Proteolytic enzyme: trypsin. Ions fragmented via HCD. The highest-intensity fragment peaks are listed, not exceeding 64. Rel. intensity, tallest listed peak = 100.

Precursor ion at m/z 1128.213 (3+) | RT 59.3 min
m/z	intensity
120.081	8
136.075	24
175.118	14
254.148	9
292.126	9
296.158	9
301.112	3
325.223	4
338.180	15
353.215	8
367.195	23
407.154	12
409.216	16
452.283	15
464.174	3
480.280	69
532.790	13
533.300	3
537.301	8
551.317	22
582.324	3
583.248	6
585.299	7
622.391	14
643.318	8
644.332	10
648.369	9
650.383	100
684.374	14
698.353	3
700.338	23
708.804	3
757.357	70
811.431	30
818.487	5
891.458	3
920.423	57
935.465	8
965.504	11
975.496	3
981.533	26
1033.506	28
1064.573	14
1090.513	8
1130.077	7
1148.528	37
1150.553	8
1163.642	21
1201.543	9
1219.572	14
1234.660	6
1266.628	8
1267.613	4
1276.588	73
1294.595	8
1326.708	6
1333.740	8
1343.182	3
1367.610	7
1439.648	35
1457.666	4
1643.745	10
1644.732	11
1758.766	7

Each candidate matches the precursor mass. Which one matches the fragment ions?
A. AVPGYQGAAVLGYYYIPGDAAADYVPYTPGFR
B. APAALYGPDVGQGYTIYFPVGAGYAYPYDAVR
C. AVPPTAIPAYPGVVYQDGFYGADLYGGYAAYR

(C)

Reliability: confident
Assigned peaks: [(650.383, "b7"), (1276.588, "y12"), (757.357, "y7"), (480.280, "internal PPTAI"), (920.423, "y8"), (1148.528, "y10"), (1439.648, "y13"), (1033.506, "y9"), (981.533, "b10"), (136.075, "Y immonium"), (700.338, "y6"), (367.195, "internal PPTA"), (551.317, "internal PTAIPA"), (409.216, "y3"), (338.180, "y2"), (622.391, "a7"), (1219.572, "y11"), (175.118, "y1"), (407.154, "internal YQD"), (1643.745, "y15"), (644.332, "internal PGVVYQ"), (1201.543, "y22 2+"), (254.148, "internal PGV"), (296.158, "internal PPT"), (292.126, "internal YQ"), (643.318, "y5"), (1333.740, "b14"), (120.081, "F immonium"), (537.301, "b6"), (353.215, "internal AIPA"), (585.299, "internal PAYPGV"), (1758.766, "y16"), (301.112, "internal QDG"), (464.174, "internal YQDG")]